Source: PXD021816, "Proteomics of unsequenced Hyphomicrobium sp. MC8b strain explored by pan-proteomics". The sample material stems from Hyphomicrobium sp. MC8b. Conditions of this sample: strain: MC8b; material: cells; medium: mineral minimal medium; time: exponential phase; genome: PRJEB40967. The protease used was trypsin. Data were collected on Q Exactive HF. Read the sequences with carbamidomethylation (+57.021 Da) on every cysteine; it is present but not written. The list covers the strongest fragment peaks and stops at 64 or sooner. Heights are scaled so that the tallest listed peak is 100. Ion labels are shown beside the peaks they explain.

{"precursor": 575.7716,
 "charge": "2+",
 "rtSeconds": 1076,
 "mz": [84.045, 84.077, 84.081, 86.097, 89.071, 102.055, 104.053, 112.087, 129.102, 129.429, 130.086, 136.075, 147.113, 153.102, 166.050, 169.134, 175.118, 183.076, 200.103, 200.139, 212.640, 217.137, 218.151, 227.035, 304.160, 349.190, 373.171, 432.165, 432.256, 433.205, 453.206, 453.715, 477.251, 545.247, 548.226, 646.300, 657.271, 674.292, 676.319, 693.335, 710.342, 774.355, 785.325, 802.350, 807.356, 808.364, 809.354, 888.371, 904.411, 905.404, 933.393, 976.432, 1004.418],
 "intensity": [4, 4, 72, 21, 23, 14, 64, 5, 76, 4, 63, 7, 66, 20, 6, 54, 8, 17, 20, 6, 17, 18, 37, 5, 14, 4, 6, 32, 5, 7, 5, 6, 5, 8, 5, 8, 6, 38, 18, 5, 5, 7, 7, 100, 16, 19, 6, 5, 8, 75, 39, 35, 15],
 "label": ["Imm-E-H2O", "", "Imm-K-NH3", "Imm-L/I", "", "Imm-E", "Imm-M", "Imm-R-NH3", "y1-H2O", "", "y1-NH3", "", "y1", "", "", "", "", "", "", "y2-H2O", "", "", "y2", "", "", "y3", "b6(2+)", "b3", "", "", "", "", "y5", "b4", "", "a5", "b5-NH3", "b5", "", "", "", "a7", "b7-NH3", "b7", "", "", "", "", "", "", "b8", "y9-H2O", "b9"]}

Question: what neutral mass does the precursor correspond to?
Take the m/z, subtract 1.00728, multiply what remains by 2, and you get 1149.529 Da.

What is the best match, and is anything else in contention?
RCDLEAGMAK, probability 99%

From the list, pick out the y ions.
y1, y2, y3 and y5.